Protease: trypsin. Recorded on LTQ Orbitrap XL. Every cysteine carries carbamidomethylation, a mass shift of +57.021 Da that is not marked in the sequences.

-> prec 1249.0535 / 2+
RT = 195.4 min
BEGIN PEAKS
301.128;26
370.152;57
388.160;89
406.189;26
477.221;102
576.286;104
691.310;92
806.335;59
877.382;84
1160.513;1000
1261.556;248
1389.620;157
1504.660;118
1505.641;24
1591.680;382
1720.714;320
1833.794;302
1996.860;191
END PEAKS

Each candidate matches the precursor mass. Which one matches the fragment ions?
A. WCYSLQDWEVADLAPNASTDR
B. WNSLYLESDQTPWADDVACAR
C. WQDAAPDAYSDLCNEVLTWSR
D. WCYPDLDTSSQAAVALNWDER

B
b and y ions that find a matching peak: 0 for A, 16 for B, 0 for C and 0 for D.

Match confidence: 99%
Labelled peaks:
- y10, 1160.513
- y14, 1591.680
- y15, 1720.714
- y16, 1833.794
- y11, 1261.556
- y17, 1996.860
- y12, 1389.620
- y13, 1504.660
- y5, 576.286
- y4, 477.221
- y6, 691.310
- b3, 388.160
- y8, 877.382
- y7, 806.335
- b3-H2O, 370.152
- b2, 301.128
- y3, 406.189